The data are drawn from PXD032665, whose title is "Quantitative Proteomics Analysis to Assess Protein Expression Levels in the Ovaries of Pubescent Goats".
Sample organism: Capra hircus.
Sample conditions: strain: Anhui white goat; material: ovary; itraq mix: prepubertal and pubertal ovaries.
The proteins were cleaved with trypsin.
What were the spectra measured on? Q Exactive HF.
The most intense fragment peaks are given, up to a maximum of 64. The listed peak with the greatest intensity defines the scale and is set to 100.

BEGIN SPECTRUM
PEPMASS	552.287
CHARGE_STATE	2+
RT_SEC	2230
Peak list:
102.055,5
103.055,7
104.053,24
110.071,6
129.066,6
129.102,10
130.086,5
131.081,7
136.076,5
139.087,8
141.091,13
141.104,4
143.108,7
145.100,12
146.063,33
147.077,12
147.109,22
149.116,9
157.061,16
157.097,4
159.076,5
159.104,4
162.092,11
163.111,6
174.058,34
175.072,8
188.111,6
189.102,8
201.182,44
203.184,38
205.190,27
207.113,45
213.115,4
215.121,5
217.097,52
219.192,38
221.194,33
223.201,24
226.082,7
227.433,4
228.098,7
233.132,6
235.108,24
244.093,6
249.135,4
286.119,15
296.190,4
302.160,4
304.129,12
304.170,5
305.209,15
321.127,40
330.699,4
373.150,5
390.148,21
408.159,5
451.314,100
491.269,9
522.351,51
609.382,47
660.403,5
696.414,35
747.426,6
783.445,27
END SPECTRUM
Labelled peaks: imm. M 104.053, a1 146.063, b1 174.058, cleaved tag 305.209, b2 321.127, b3-H2O 390.148, b3 408.159, y1 451.314, y2 522.351, y3 609.382, y4 696.414, y5 783.445
Suggested sequence: (ac)-MFSSSAK(itraq8) 99%
Modified residues: acetylation on the N-terminus and an iTRAQ 8-plex tag on K7; Bond coverage: 6 of 6; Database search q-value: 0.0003; Taxon: Capra hircus